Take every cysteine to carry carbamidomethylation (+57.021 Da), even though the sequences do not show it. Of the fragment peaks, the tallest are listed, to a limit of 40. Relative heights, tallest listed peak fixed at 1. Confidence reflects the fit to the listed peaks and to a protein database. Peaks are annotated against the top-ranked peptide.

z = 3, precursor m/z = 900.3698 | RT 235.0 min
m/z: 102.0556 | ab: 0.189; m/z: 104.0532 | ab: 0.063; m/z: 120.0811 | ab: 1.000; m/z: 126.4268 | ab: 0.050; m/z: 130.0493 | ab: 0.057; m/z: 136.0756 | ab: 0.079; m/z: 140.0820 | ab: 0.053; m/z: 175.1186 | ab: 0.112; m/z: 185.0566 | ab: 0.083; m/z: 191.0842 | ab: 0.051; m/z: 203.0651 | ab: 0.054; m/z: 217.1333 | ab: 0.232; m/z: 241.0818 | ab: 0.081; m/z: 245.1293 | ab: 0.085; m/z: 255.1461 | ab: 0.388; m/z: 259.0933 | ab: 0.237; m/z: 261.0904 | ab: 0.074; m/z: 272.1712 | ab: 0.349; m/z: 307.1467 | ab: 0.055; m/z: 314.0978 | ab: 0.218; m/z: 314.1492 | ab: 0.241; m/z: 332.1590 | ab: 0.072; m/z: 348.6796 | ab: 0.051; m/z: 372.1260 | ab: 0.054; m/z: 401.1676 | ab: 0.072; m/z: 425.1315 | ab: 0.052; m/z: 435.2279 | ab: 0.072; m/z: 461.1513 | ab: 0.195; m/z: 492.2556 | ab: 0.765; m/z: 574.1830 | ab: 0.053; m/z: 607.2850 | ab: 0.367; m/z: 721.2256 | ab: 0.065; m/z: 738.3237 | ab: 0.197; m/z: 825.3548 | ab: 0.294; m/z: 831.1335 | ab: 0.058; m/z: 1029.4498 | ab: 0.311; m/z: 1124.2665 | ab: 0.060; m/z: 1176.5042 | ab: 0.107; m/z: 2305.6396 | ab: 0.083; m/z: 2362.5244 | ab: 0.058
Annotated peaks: 175.1186 = y1+ +R; 272.1712 = y2+ +P; 435.2279 = y3+ +Y; 492.2556 = y4+ +G; 607.2850 = y5+ +N(deam); 738.3237 = y6+ +M; 825.3548 = y7+ +S; 1029.4498 = y9+ +GF; 1176.5042 = y10+ +F; 203.0651 = b2+ +DS; 461.1513 = b4+ +EE; 721.2256 = b6+ +ME; 255.1461 = y2-NH3+; 185.0566 = b2-H2O+; 314.0978 = b3-H2O+; 574.1830 = b5-H2O+; 217.1333 = internal-PF-CO; 241.0818 = internal-EE-H2O; 245.1293 = internal-PF; 259.0933 = internal-EE; 261.0904 = internal-EM; 314.1492 = internal-PFS-H2O; 332.1590 = internal-PFS; 401.1676 = internal-IDGD; 102.0556 = Imm-E; 104.0532 = Imm-M; 120.0811 = Imm-F; 136.0756 = Imm-Y
Putative peptide: DSEEMEIDGDPFSAFGFSMN(deam)GYPR
Certainty: 0.99
Precursor error: +1.3 ppm
Intensity explained: 90%
Bonds covered: 12 of 23
Protein: DnaJ homolog subfamily B member 4 (DNAJB4, Q9UDY4)
Precursor neutral mass: 2698.088 Da

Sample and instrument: The origin of the sample is Homo sapiens. Experimental condition: strain: HUVEC (primary human umbilical vein endothelial cells); material: endothelial cells; extract: cytoplasmic protein fraction; treatment: untreated control; method: Q Exactive, data-dependent acquisition, label-free. Digest: trypsin. MS/MS fragmentation: HCD.